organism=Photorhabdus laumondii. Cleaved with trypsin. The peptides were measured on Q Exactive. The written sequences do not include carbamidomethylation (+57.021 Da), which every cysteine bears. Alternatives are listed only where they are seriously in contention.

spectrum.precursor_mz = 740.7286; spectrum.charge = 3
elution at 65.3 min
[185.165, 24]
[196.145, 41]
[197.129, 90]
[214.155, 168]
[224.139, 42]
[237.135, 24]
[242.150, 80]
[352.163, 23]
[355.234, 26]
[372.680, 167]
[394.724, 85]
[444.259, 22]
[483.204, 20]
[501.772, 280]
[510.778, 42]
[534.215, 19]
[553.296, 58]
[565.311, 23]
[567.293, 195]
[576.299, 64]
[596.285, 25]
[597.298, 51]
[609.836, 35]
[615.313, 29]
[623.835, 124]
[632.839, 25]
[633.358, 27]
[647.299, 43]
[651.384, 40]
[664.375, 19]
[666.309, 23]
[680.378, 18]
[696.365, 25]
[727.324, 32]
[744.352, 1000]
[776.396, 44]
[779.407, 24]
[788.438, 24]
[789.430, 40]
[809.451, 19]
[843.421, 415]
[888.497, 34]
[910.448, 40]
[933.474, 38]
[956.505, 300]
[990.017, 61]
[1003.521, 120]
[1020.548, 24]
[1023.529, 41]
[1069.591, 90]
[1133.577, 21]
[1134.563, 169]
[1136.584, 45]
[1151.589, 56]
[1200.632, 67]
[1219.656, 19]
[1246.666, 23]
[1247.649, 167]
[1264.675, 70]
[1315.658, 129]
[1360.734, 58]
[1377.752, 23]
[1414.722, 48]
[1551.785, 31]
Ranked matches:
  QLINTVHVDMLIVPLRDDE, 99%
Mods: none
Chemical formula: C97H162N26O31S
Theoretical neutral mass: 2219.1620 Da
Precursor error: +0.9 ppm
Explained intensity: 91%
Bond coverage: 12 of 18
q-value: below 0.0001
Source protein: Universal stress protein A (uspA, P60004)
Residues: 125-143
Organism: Photorhabdus laumondii
Labelled peaks:
* 197.129 = int(VP)
* 214.155 = a2
* 224.139 = b2-18
* 237.135 = int(VH)
* 242.150 = b2
* 352.163 = int(HVD)
* 355.234 = b3
* 372.680 = y6(2+)
* 394.724 = b7-18(2+)
* 444.259 = b8-18(2+)
* 483.204 = int(HVDM)
* 501.772 = b9-18(2+)
* 510.778 = b9(2+)
* 534.215 = y4
* 553.296 = b5-17
* 567.293 = b10-18(2+)
* 576.299 = b10(2+)
* 597.298 = int(PLRDD)
* 623.835 = b11-18(2+)
* 632.839 = b11(2+)
* 647.299 = y5
* 651.384 = b6-18
* 680.378 = b12-18(2+)
* 727.324 = y6-17
* 744.352 = y6
* 776.396 = y13(2+)
* 788.438 = b7-18
* 789.430 = b7-17
* 843.421 = y7
* 888.497 = b8-17
* 933.474 = y16(2+)
* 956.505 = y8
* 990.017 = y17(2+)
* 1003.521 = b9-17
* 1020.548 = b9
* 1069.591 = y9
* 1133.577 = b10-18
* 1134.563 = b10-17
* 1151.589 = b10
* 1200.632 = y10
* 1246.666 = b11-18
* 1247.649 = b11-17
* 1264.675 = b11
* 1315.658 = y11
* 1360.734 = b12-17
* 1377.752 = b12
* 1414.722 = y12
* 1551.785 = y13